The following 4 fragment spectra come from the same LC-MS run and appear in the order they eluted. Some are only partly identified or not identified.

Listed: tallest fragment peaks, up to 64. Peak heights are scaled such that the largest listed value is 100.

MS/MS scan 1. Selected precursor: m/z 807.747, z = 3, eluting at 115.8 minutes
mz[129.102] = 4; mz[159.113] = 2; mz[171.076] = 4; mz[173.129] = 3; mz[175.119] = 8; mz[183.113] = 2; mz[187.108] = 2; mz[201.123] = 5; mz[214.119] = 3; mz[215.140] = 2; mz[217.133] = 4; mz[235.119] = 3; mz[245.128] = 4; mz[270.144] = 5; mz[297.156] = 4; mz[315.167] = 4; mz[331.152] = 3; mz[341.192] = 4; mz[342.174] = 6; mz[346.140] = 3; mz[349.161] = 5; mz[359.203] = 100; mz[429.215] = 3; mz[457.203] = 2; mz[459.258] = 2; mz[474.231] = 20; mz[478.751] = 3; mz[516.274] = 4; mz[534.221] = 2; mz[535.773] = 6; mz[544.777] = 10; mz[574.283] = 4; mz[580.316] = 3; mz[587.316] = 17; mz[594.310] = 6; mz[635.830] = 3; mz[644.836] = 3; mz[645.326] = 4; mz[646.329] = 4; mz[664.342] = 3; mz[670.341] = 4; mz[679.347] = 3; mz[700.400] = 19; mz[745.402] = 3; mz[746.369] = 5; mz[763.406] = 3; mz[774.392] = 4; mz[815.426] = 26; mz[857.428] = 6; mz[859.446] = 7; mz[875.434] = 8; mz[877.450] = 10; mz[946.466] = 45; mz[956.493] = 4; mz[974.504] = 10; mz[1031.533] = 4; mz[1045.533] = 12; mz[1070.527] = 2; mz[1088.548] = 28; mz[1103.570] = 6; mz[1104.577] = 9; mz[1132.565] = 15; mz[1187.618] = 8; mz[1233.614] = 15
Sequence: NPHPQSLTVGGVTSVMDILDPSR via the M+1 peak [confident, 99%]
Theoretical neutral mass: 2419.2166 Da
Bonds covered: 16 of 22
Taxon: Helicobacter cinaedi
Measured neutral mass: 2420.219 Da (M+1 peak)
Order not shown by the fragments: N1-H3, P4-L7, P21-S22
Ions assigned:
mz[129.102] = 4 <unassigned>; mz[159.113] = 2 <int(SV-CO)>; mz[171.076] = 4 <unassigned>; mz[173.129] = 3 <int(SL-CO)>; mz[175.119] = 8 <y1>; mz[183.113] = 2 <int(SL-H2O)>; mz[187.108] = 2 <int(SV)>; mz[201.123] = 5 <int(SL)>; mz[214.119] = 3 <int(VGG)>; mz[215.140] = 2 <int(LT)>; mz[217.133] = 4 <unassigned>; mz[235.119] = 3 <int(PH)>; mz[245.128] = 4 <y2-NH3>; mz[270.144] = 5 <unassigned>; mz[297.156] = 4 <unassigned>; mz[315.167] = 4 <int(TVGG)>; mz[331.152] = 3 <unassigned>; mz[341.192] = 4 <y3-H2O>; mz[342.174] = 6 <y3-NH3>; mz[346.140] = 3 <int(VMD)>; mz[349.161] = 5 <b3>; mz[359.203] = 100 <y3>; mz[429.215] = 3 <b8-H2O²⁺>; mz[457.203] = 2 <y4-NH3>; mz[459.258] = 2 <unassigned>; mz[474.231] = 20 <y4>; mz[478.751] = 3 <b9-H2O²⁺>; mz[516.274] = 4 <unassigned>; mz[534.221] = 2 <unassigned>; mz[535.773] = 6 <b11-H2O²⁺>; mz[544.777] = 10 <b11²⁺>; mz[574.283] = 4 <unassigned>; mz[580.316] = 3 <unassigned>; mz[587.316] = 17 <y5>; mz[594.310] = 6 <b12²⁺>; mz[635.830] = 3 <b13-H2O²⁺>; mz[644.836] = 3 <b13²⁺>; mz[645.326] = 4 <unassigned>; mz[646.329] = 4 <unassigned>; mz[664.342] = 3 <unassigned>; mz[670.341] = 4 <unassigned>; mz[679.347] = 3 <b14-H2O²⁺>; mz[700.400] = 19 <y6>; mz[745.402] = 3 <unassigned>; mz[746.369] = 5 <unassigned>; mz[763.406] = 3 <unassigned>; mz[774.392] = 4 <b7>; mz[815.426] = 26 <y7>; mz[857.428] = 6 <b8-H2O>; mz[859.446] = 7 <unassigned>; mz[875.434] = 8 <b8>; mz[877.450] = 10 <unassigned>; mz[946.466] = 45 <y8>; mz[956.493] = 4 <b9-H2O>; mz[974.504] = 10 <b9>; mz[1031.533] = 4 <b10>; mz[1045.533] = 12 <y9>; mz[1070.527] = 2 <unassigned>; mz[1088.548] = 28 <b11>; mz[1103.570] = 6 <unassigned>; mz[1104.577] = 9 <unassigned>; mz[1132.565] = 15 <y10>; mz[1187.618] = 8 <b12>; mz[1233.614] = 15 <y11>

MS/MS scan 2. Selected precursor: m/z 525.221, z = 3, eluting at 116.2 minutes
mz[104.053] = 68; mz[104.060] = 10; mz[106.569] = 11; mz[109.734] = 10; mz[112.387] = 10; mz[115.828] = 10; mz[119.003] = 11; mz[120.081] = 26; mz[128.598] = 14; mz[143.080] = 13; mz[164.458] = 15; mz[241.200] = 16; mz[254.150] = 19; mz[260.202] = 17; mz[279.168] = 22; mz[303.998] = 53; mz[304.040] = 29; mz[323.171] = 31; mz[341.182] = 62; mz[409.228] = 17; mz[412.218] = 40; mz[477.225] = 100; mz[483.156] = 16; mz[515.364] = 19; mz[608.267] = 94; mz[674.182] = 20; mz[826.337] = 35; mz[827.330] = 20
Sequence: GGMQELMSMMGNMR via the M+1 peak [tentative, 60%]
Measured neutral mass: 1572.641 Da (M+1 peak)
Ions assigned:
mz[104.053] = 68 <M immonium>; mz[104.060] = 10 <unassigned>; mz[106.569] = 11 <unassigned>; mz[109.734] = 10 <unassigned>; mz[112.387] = 10 <unassigned>; mz[115.828] = 10 <unassigned>; mz[119.003] = 11 <unassigned>; mz[120.081] = 26 <unassigned>; mz[128.598] = 14 <unassigned>; mz[143.080] = 13 <unassigned>; mz[164.458] = 15 <unassigned>; mz[241.200] = 16 <unassigned>; mz[254.150] = 19 <unassigned>; mz[260.202] = 17 <unassigned>; mz[279.168] = 22 <unassigned>; mz[303.998] = 53 <unassigned>; mz[304.040] = 29 <unassigned>; mz[323.171] = 31 <unassigned>; mz[341.182] = 62 <unassigned>; mz[409.228] = 17 <unassigned>; mz[412.218] = 40 <unassigned>; mz[477.225] = 100 <y4>; mz[483.156] = 16 <unassigned>; mz[515.364] = 19 <unassigned>; mz[608.267] = 94 <y5>; mz[674.182] = 20 <unassigned>; mz[826.337] = 35 <y7>; mz[827.330] = 20 <unassigned>

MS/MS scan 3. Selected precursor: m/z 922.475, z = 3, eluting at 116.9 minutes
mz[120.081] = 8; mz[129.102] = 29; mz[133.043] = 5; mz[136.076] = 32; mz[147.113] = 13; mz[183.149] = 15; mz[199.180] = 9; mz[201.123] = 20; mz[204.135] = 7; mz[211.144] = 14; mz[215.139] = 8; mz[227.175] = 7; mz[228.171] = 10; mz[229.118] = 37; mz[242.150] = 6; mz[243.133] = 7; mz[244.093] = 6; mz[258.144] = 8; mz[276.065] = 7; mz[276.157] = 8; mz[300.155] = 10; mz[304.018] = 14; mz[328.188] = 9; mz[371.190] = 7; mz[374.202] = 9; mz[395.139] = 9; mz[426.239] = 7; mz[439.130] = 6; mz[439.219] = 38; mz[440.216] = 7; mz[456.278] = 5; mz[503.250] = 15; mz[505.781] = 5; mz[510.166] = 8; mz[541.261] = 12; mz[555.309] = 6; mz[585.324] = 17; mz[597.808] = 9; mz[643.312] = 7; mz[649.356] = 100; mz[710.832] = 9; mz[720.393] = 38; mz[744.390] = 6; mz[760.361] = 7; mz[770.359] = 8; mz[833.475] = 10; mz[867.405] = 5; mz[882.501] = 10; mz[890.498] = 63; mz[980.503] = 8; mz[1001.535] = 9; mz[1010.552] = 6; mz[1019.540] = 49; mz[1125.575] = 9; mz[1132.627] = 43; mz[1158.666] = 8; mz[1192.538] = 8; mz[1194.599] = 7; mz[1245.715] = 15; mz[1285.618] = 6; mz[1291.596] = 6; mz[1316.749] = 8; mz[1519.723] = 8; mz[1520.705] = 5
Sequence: VEVKEPSLQDC(cam)YAIIEGLAPIYEK via the M+1 peak [confident, 99%]
Theoretical neutral mass: 2763.4041 Da
Bonds covered: 19 of 23
Taxon: Helicobacter cinaedi
Measured neutral mass: 2764.403 Da (M+1 peak)
Order not shown by the fragments: V1-E2, P6-L8, P20-I21
Ions assigned:
mz[120.081] = 8 <unassigned>; mz[129.102] = 29 <y1-H2O>; mz[133.043] = 5 <C(cam) immonium>; mz[136.076] = 32 <Y immonium>; mz[147.113] = 13 <y1>; mz[183.149] = 15 <int(PI-CO)>; mz[199.180] = 9 <int(II-CO)>; mz[201.123] = 20 <a2>; mz[204.135] = 7 <unassigned>; mz[211.144] = 14 <int(PI)>; mz[215.139] = 8 <int(IE-CO)>; mz[227.175] = 7 <int(II)>; mz[228.171] = 10 <int(VK)>; mz[229.118] = 37 <b2>; mz[242.150] = 6 <int(LQ)>; mz[243.133] = 7 <int(IE)>; mz[244.093] = 6 <int(QD)>; mz[258.144] = 8 <y2-H2O>; mz[276.065] = 7 <int(DC(cam))>; mz[276.157] = 8 <y2>; mz[300.155] = 10 <int(IEG)>; mz[304.018] = 14 <unassigned>; mz[328.188] = 9 <b3>; mz[371.190] = 7 <int(EGLA)>; mz[374.202] = 9 <unassigned>; mz[395.139] = 9 <int(C(cam)YA)>; mz[426.239] = 7 <int(PSLQ)>; mz[439.130] = 6 <int(DC(cam)Y)>; mz[439.219] = 38 <y3>; mz[440.216] = 7 <unassigned>; mz[456.278] = 5 <b4>; mz[503.250] = 15 <int(PIYE)>; mz[505.781] = 5 <b9²⁺>; mz[510.166] = 8 <int(DC(cam)YA)>; mz[541.261] = 12 <int(PSLQD)>; mz[555.309] = 6 <unassigned>; mz[585.324] = 17 <b5>; mz[597.808] = 9 <unassigned>; mz[643.312] = 7 <b11²⁺>; mz[649.356] = 100 <y5>; mz[710.832] = 9 <unassigned>; mz[720.393] = 38 <y6>; mz[744.390] = 6 <unassigned>; mz[760.361] = 7 <b13²⁺>; mz[770.359] = 8 <unassigned>; mz[833.475] = 10 <y7>; mz[867.405] = 5 <unassigned>; mz[882.501] = 10 <b8>; mz[890.498] = 63 <y8>; mz[980.503] = 8 <unassigned>; mz[1001.535] = 9 <y9-H2O>; mz[1010.552] = 6 <b9>; mz[1019.540] = 49 <y9>; mz[1125.575] = 9 <b10>; mz[1132.627] = 43 <y10>; mz[1158.666] = 8 <unassigned>; mz[1192.538] = 8 <unassigned>; mz[1194.599] = 7 <unassigned>; mz[1245.715] = 15 <y11>; mz[1285.618] = 6 <b11>; mz[1291.596] = 6 <unassigned>; mz[1316.749] = 8 <y12>; mz[1519.723] = 8 <b13>; mz[1520.705] = 5 <unassigned>

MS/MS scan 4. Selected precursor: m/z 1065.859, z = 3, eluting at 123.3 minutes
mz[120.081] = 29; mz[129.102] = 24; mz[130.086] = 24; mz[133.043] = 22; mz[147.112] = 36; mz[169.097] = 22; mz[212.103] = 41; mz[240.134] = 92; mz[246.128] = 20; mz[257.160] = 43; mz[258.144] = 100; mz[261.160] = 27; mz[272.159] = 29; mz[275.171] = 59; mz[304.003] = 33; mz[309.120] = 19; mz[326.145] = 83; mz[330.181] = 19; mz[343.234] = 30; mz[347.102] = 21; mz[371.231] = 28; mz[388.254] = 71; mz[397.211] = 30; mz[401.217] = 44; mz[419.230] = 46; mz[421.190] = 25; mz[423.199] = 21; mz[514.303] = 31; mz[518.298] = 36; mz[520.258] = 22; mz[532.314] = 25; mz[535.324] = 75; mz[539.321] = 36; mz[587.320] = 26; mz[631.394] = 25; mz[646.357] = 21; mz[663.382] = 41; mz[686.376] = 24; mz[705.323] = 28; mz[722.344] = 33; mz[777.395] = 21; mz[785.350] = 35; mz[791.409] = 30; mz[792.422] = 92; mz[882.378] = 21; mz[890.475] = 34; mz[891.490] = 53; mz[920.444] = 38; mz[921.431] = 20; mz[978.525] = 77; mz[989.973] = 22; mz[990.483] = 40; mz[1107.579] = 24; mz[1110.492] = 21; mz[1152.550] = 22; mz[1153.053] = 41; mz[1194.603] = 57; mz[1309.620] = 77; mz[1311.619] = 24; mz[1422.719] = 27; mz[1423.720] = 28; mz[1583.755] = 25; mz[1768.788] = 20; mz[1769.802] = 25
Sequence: VSAIFLC(cam)VPNNPLGEC(cam)LDSESVEQFIQK via the M+2 peak [confident, 98%]
Theoretical neutral mass: 3192.5471 Da
Bonds covered: 19 of 27
Taxon: Helicobacter cinaedi
Measured neutral mass: 3194.555 Da (M+2 peak)
Order not shown by the fragments: V1-A3, L6-C7, P9-N11, P12-L13, G14-C16
Ions assigned:
mz[120.081] = 29 <F immonium>; mz[129.102] = 24 <y1-H2O>; mz[130.086] = 24 <y1-NH3>; mz[133.043] = 22 <C(cam) immonium>; mz[147.112] = 36 <y1>; mz[169.097] = 22 <b2-H2O>; mz[212.103] = 41 <int(PN)>; mz[240.134] = 92 <b3-H2O>; mz[246.128] = 20 <unassigned>; mz[257.160] = 43 <y2-H2O>; mz[258.144] = 100 <b3>; mz[261.160] = 27 <int(IF)>; mz[272.159] = 29 <int(SAI)>; mz[275.171] = 59 <y2>; mz[304.003] = 33 <unassigned>; mz[309.120] = 19 <unassigned>; mz[326.145] = 83 <int(PNN)>; mz[330.181] = 19 <unassigned>; mz[343.234] = 30 <a4>; mz[347.102] = 21 <int(GEC(cam))>; mz[371.231] = 28 <b4>; mz[388.254] = 71 <y3>; mz[397.211] = 30 <int(PLGE)>; mz[401.217] = 44 <unassigned>; mz[419.230] = 46 <int(SAIF)>; mz[421.190] = 25 <int(FLC(cam))>; mz[423.199] = 21 <int(PNNP)>; mz[514.303] = 31 <unassigned>; mz[518.298] = 36 <b5>; mz[520.258] = 22 <int(FLC(cam)V)>; mz[532.314] = 25 <unassigned>; mz[535.324] = 75 <y4>; mz[539.321] = 36 <unassigned>; mz[587.320] = 26 <unassigned>; mz[631.394] = 25 <unassigned>; mz[646.357] = 21 <y5-NH3>; mz[663.382] = 41 <y5>; mz[686.376] = 24 <unassigned>; mz[705.323] = 28 <unassigned>; mz[722.344] = 33 <unassigned>; mz[777.395] = 21 <unassigned>; mz[785.350] = 35 <unassigned>; mz[791.409] = 30 <b7>; mz[792.422] = 92 <y6>; mz[882.378] = 21 <unassigned>; mz[890.475] = 34 <b8>; mz[891.490] = 53 <y7>; mz[920.444] = 38 <unassigned>; mz[921.431] = 20 <unassigned>; mz[978.525] = 77 <y8>; mz[989.973] = 22 <y17²⁺>; mz[990.483] = 40 <y17²⁺ iso1>; mz[1107.579] = 24 <y9>; mz[1110.492] = 21 <unassigned>; mz[1152.550] = 22 <y20²⁺>; mz[1153.053] = 41 <y20²⁺ iso1>; mz[1194.603] = 57 <y10>; mz[1309.620] = 77 <y11>; mz[1311.619] = 24 <unassigned>; mz[1422.719] = 27 <y12>; mz[1423.720] = 28 <y12 iso1>; mz[1583.755] = 25 <unassigned>; mz[1768.788] = 20 <y15>; mz[1769.802] = 25 <y15 iso1>

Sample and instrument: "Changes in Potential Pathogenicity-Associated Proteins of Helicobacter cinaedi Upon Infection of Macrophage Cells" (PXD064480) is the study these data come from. Source organism: Helicobacter cinaedi CCUG 18818 = ATCC BAA-847. Recorded for this sample: strain: ATCC BAA-847. Proteins were cut into peptides with trypsin. These spectra were measured on Q Exactive HF.